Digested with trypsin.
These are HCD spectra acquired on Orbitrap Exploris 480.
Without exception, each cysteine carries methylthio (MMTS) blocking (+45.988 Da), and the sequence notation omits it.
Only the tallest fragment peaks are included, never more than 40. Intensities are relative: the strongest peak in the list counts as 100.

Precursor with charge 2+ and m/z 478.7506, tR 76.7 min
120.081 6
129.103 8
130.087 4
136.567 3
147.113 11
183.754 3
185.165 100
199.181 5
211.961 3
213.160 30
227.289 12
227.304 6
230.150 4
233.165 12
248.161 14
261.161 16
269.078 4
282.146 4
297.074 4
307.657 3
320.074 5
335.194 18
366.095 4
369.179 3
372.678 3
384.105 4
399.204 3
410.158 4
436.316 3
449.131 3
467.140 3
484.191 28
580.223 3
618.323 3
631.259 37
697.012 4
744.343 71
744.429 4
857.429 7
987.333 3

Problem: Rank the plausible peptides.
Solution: VIIFCSTK, almost certain, 99%

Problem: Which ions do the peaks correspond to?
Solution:
immonium F: 120.081
y1-H2O+: 129.103
y1-NH3+: 130.087
y1+: 147.113
a2+: 185.165
b2+: 213.160
y2-H2O+: 230.150
internal IF-CO: 233.165
y2+: 248.161
internal IF: 261.161
internal FC-CO: 269.078
internal FC: 297.074
y3+: 335.194
internal FCS-H2O: 366.095
y6++: 372.678
internal FCS: 384.105
internal IFC: 410.158
y4+: 484.191
y5+: 631.259
y6+: 744.343
y7+: 857.429

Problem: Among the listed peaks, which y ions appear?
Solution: y1, y2, y3, y4, y5, y6 and y7.

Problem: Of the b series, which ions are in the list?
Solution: b2.

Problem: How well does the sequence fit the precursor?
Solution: The m/z should be 478.7508 in theory, so the error is -0.5 ppm.

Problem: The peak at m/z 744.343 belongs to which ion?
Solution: The ion y6+ gives the peak at m/z 744.343; it corresponds to the last 6 residues (IFCSTK), charge 1+.